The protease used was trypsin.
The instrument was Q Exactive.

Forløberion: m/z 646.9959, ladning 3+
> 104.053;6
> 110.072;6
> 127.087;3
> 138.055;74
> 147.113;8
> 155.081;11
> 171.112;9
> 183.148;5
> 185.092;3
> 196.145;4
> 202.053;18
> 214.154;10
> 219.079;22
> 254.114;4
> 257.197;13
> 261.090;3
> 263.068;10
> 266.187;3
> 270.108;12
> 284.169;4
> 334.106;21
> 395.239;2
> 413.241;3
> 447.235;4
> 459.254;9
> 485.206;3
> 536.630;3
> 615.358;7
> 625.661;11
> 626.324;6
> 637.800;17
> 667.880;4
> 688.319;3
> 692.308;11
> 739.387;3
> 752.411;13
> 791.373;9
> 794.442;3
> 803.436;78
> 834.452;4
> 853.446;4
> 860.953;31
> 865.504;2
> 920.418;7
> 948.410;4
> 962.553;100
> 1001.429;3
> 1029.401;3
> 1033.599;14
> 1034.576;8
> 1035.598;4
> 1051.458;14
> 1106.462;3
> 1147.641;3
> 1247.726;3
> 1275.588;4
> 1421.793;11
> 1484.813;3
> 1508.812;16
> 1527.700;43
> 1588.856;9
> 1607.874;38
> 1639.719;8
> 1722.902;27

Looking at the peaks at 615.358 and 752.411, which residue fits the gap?
The two peaks differ by 137.053; this matches histidine (H), residue mass 137.059.

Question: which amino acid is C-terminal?
Residue: lysine (K).

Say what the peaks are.
147.113: y1 +K
459.254: y5
615.358: y6 +R
752.411: y7 +H
865.504: y8 +L
962.553: y9 +P
1033.599: y10 +A
1247.726: y12 +TL
667.880: y13(2+) +S
1421.793: y14 +S
1508.812: y15 +S
803.436: y16(2+) +P
860.953: y17(2+) +D
219.079: b2 +AM[Oxidation]
334.106: b3 +D
1588.856: y16-17
794.442: y16-18(2+)
155.081: b2-64
270.108: b3-64
625.661: prec-64(3+)
185.092: PS internal
263.068: M[Oxidation]D internal
104.053: Imm-M
110.072: Imm-H

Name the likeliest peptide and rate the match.
1) AM[Oxidation]DPSSSTLAPLHRPGASK (prob. 99%)

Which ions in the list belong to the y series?
y1, y5, y6, y7, y8, y9, y10, y12, y13, y14, y15, y16 and y17.

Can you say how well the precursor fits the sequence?
The theoretical value, m/z 646.9949, yields a relative error of +1.5 ppm.

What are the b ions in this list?
b2 and b3.